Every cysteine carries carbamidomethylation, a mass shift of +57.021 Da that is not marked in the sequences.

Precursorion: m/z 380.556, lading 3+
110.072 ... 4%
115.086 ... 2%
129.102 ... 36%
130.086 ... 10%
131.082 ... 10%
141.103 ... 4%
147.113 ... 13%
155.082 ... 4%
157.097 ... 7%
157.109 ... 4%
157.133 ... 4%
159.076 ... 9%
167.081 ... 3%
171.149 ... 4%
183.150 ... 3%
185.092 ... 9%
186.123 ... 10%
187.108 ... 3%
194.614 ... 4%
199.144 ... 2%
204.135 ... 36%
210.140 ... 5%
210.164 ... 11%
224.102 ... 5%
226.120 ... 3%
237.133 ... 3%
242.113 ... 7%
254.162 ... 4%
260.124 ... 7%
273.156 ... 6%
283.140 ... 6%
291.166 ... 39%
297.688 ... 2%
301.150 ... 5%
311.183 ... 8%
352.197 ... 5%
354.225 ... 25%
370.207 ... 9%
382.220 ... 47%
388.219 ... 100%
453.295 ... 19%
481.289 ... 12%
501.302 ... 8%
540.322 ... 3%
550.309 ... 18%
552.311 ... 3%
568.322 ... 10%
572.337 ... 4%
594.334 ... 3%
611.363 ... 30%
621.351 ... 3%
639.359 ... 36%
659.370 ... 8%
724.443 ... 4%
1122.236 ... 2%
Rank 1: RPGAVSALPSGK (prob. 99%)
Mods: none
Formula: C49H86N16O15
Matched intensity: 87%
From protein: DUF3106 domain-containing protein (H16_A1032, Q0KCU7)
Taxon: Cupriavidus necator
Observed mass: 1138.646 Da
What each peak is:
110.072 ... 4% n/a
115.086 ... 2% n/a
129.102 ... 36% y1-H2O
130.086 ... 10% y1-NH3
131.082 ... 10% int. SA-CO
141.103 ... 4% n/a
147.113 ... 13% y1
155.082 ... 4% int. PG
157.097 ... 7% int. PS-CO
157.109 ... 4% n/a
157.133 ... 4% n/a
159.076 ... 9% int. SA
167.081 ... 3% int. PS-H2O
171.149 ... 4% n/a
183.150 ... 3% n/a
185.092 ... 9% int. PS
186.123 ... 10% y2-H2O
187.108 ... 3% y2-NH3
194.614 ... 4% y4++
199.144 ... 2% n/a
204.135 ... 36% y2
210.140 ... 5% n/a
210.164 ... 11% n/a
224.102 ... 5% int. PSG-H2O
226.120 ... 3% int. PGA
237.133 ... 3% b2-NH3
242.113 ... 7% int. PSG
254.162 ... 4% b2
260.124 ... 7% n/a
273.156 ... 6% y3-H2O
283.140 ... 6% n/a
291.166 ... 39% y3
297.688 ... 2% n/a
301.150 ... 5% n/a
311.183 ... 8% b3
352.197 ... 5% n/a
354.225 ... 25% a4
370.207 ... 9% y4-H2O
382.220 ... 47% b4
388.219 ... 100% y4
453.295 ... 19% a5
481.289 ... 12% b5
501.302 ... 8% y5
540.322 ... 3% a6
550.309 ... 18% b6-H2O
552.311 ... 3% n/a
568.322 ... 10% b6
572.337 ... 4% y6
594.334 ... 3% n/a
611.363 ... 30% a7
621.351 ... 3% b7-H2O
639.359 ... 36% b7
659.370 ... 8% y7
724.443 ... 4% n/a
1122.236 ... 2% n/a

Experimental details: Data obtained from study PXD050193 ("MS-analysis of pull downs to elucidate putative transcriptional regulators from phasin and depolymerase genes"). The sample under study is from Cupriavidus necator H16. Experimental condition: strain: Re2058/pCB113 (derived from H16); material: promoter pull-down eluate from crude protein extract; medium: mineral salts medium with canola oil and urea; treatment: promoter DNA pull-down. Proteolysis was carried out with trypsin. The data come from Q Exactive HF. Charge deconvolution was applied to those fragments whose charge was readable.